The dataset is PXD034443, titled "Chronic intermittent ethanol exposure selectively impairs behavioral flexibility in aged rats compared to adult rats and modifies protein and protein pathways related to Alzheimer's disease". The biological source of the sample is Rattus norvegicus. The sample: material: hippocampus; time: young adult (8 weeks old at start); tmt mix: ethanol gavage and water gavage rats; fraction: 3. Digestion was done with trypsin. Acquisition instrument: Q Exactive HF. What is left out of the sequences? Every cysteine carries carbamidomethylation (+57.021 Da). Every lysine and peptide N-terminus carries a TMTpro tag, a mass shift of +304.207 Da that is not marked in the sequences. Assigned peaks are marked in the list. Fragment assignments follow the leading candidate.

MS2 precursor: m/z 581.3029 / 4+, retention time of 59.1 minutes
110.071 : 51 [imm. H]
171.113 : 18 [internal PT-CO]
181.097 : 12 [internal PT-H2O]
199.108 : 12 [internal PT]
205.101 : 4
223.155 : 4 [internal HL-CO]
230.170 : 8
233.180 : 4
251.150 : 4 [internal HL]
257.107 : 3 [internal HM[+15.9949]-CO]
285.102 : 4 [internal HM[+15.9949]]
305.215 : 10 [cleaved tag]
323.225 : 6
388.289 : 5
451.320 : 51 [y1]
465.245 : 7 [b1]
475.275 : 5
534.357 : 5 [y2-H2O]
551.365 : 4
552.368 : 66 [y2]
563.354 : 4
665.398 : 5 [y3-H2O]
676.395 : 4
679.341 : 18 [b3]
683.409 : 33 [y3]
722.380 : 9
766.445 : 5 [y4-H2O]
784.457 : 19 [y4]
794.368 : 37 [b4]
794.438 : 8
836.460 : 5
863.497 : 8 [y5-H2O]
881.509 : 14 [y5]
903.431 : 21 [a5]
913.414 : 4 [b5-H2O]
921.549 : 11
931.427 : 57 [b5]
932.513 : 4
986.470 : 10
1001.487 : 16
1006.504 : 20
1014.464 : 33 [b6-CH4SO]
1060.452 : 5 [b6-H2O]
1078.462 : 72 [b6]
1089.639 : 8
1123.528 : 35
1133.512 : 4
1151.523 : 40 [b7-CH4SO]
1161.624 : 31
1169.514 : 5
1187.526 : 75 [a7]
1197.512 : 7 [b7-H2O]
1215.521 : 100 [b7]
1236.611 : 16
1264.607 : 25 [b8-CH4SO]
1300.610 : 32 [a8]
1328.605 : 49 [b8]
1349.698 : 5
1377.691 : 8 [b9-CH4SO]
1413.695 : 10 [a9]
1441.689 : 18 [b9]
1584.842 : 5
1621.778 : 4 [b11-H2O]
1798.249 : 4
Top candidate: CVDDHM[+15.9949]HLIPTMTK
Posterior probability: 99%
Runners-up: none
PTMs: oxidation on M6
Molecular formula: C87[13C]14H166N22[15N]4O29S3
Monoisotopic mass: 2321.1827 Da
Bonds covered: 12 of 13
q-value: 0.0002
Source protein: Protein FAM136A (Fam136a, B0BN94)
Residues: 114-127
Residues whose order the peaks leave open: V2-D3